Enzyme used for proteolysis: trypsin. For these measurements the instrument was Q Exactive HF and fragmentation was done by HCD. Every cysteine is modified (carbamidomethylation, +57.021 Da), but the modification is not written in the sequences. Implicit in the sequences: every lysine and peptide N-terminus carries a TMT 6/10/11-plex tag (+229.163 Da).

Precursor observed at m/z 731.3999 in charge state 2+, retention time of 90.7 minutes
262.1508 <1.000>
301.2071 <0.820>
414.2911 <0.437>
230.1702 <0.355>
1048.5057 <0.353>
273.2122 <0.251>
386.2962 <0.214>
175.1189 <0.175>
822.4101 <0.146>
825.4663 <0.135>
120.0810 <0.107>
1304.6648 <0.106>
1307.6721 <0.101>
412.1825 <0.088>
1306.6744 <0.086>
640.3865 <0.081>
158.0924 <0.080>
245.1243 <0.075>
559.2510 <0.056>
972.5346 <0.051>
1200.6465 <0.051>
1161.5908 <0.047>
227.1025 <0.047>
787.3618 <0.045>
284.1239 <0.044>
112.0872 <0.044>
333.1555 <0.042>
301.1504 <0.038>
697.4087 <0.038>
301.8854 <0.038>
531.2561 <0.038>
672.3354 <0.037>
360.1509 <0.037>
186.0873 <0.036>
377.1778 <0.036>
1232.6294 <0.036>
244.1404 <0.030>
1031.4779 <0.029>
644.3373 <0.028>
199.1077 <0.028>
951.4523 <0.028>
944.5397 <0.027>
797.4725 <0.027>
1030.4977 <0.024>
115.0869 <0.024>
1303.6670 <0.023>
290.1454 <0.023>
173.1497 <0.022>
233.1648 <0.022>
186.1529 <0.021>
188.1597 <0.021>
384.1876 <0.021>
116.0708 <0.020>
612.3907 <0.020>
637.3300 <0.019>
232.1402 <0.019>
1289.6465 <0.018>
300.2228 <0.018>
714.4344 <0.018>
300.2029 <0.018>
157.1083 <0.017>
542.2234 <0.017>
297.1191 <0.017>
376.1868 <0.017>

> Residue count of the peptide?
It has 11 residues.

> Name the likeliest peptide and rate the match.
AIPEGQFIDSR
Match confidence: 0.99

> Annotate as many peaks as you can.
- 112.0872: imm R-NH3
- 120.0810: imm F
- 157.1083: y1-H2O+
- 158.0924: y1-NH3+
- 175.1189: y1+
- 186.0873: internal-GQ
- 199.1077: internal-PE-CO
- 227.1025: internal-PE
- 230.1702: tag ion
- 244.1404: y2-H2O+
- 245.1243: y2-NH3+
- 262.1508: y2+
- 273.2122: a1+
- 284.1239: internal-PEG
- 301.2071: b1+
- 333.1555: internal-GQF
- 360.1509: y3-NH3+
- 376.1868: internal-FID
- 377.1778: y3+
- 386.2962: a2+
- 412.1825: internal-PEGQ
- 414.2911: b2+
- 559.2510: internal-PEGQF
- 612.3907: a4+
- 637.3300: y5+
- 640.3865: b4+
- 672.3354: internal-PEGQFI
- 697.4087: b5+
- 797.4725: a6+
- 822.4101: y7+
- 825.4663: b6+
- 944.5397: a7+
- 951.4523: y8+
- 972.5346: b7+
- 1030.4977: y9-H2O+
- 1031.4779: y9-NH3+
- 1048.5057: y9+
- 1161.5908: y10+
- 1200.6465: b9+

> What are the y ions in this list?
y1, y2, y3, y5, y7, y8, y9 and y10.

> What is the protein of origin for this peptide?
Myosin-6 (Myh6, Q02566), residues 731 to 741; number of other genes with the same peptide: 1.